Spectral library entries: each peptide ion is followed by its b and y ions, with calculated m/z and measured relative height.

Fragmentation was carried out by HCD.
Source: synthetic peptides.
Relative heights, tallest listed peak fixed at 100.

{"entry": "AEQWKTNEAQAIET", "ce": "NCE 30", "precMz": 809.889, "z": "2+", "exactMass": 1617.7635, "peaks": [[120.066,13,"y1+"],[201.087,33,"b2+"],[249.108,27,"y2+"],[329.146,59,"b3+"],[362.192,12,"y3+"],[494.230,23,"b8++"],[515.225,27,"b4+"],[529.749,30,"b9++"],[561.288,6,"y5+"],[593.778,78,"b10++"],[629.297,100,"b11++"],[643.320,7,"b5+"],[744.367,18,"b6+"],[858.410,30,"b7+"],[987.453,28,"b8+"],[1058.490,46,"b9+"],[1186.549,23,"b10+"],[1257.586,46,"b11+"],[1370.670,14,"b12+"]]}

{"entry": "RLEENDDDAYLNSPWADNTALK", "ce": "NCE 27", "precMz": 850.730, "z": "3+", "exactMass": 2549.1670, "peaks": [[147.113,10,"y1+"],[260.197,8,"y2+"],[270.192,2,"b2+"],[331.234,5,"y3+"],[399.235,3,"b3+"],[432.282,4,"y4+"],[436.691,1,"b7++"],[459.738,2,"y8++"],[494.204,11,"b8++"],[508.264,71,"y9++"],[528.278,3,"b4+"],[529.723,16,"b9++"],[546.325,9,"y5+"],[551.780,17,"y10++"],[611.255,12,"b10++"],[642.321,2,"b5+"],[661.352,17,"y6+"],[665.344,2,"y12++"],[667.797,7,"b11++"],[724.818,3,"b12++"],[732.389,27,"y7+"],[757.348,7,"b6+"],[768.334,37,"b13++"],[872.374,6,"b7+"],[918.468,21,"y8+"],[945.419,1,"b16++"],[987.401,24,"b8+"],[1015.521,100,"y9+"],[1058.438,90,"b9+"],[1102.553,30,"y10+"],[1216.596,38,"y11+"],[1221.502,74,"b10+"],[1329.680,8,"y12+"],[1334.586,24,"b11+"],[1448.629,10,"b12+"],[1535.661,15,"b13+"]]}

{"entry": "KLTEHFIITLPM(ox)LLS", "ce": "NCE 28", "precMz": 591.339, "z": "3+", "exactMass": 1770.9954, "peaks": [[106.050,2,"y1+"],[219.134,12,"y2+"],[332.218,1,"y3+"],[378.706,3,"b6++"],[435.248,5,"b7++"],[491.790,4,"b8++"],[542.313,10,"b9++"],[576.306,4,"y5+"],[598.856,63,"b10++"],[609.336,2,"b5+"],[647.382,13,"b11++"],[689.390,4,"y6+"],[720.900,100,"b12++"],[756.404,2,"b6+"],[777.442,31,"b13++"],[869.488,4,"b7+"],[982.572,4,"b8+"],[1083.620,2,"b9+"],[1196.704,14,"b10+"]]}

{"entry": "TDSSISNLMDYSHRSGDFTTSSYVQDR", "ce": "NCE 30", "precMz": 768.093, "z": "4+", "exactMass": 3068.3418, "peaks": [[175.119,38,"y1+"],[217.082,100,"b2+"],[290.146,3,"y2+"],[304.114,14,"b3+"],[340.672,3,"y5++"],[384.188,3,"y6++"],[391.146,8,"b4+"],[418.204,35,"y3+"],[517.273,57,"y4+"],[680.336,38,"y5+"],[739.324,8,"b20+++"],[767.368,81,"y6+"],[797.345,8,"b22+++"],[809.876,8,"y14++"],[818.389,11,"b8+"],[827.036,8,"y21+++"],[854.400,57,"y7+"],[856.047,41,"y22+++"],[878.406,16,"y15++"],[893.742,14,"y23+++"],[921.922,22,"y16++"],[922.752,11,"y24+++"],[951.763,41,"y25+++"],[955.448,35,"y8+"],[1003.454,41,"y17++"],[1056.496,8,"y9+"],[1060.967,41,"y18++"],[1126.487,54,"y19++"],[1183.029,16,"y20++"],[1203.564,19,"y10+"],[1240.051,11,"y21++"],[1283.567,22,"y22++"]]}

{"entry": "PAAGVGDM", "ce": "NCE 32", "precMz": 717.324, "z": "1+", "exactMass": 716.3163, "peaks": [[150.058,13,"y1+"],[169.097,38,"b2+"],[240.134,42,"b3+"],[265.085,8,"y2+"],[297.156,100,"b4+"],[322.107,13,"y3+"],[396.224,38,"b5+"],[421.175,7,"y4+"],[453.246,5,"b6+"],[478.197,9,"y5+"],[549.234,15,"y6+"],[568.273,22,"b7+"],[620.271,4,"y7+"]]}

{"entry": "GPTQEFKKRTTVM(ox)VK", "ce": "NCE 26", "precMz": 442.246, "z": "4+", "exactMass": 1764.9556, "peaks": [[147.113,2,"y1+"],[155.081,8,"b2+"],[418.585,11,"y10+++"],[461.599,1,"y11+++"],[489.792,3,"y8++"],[504.285,9,"y12+++"],[507.601,1,"b13+++"],[537.968,100,"y13+++"],[553.839,2,"y9++"],[570.319,8,"y14+++"],[627.374,2,"y10++"],[691.895,6,"y11++"]]}

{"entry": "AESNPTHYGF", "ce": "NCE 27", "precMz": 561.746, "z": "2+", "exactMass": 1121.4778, "peaks": [[166.086,12,"y1+"],[201.087,66,"b2+"],[223.108,7,"y2+"],[288.119,11,"b3+"],[361.169,14,"y6++"],[386.171,7,"y3+"],[402.162,6,"b4+"],[418.190,2,"y7++"],[461.706,4,"y8++"],[523.230,17,"y4+"],[526.228,1,"y9++"],[624.278,7,"y5+"],[721.330,100,"y6+"],[737.321,4,"b7+"],[835.373,18,"y7+"],[900.385,3,"b8+"],[922.405,71,"y8+"],[957.406,6,"b9+"],[1051.448,2,"y9+"]]}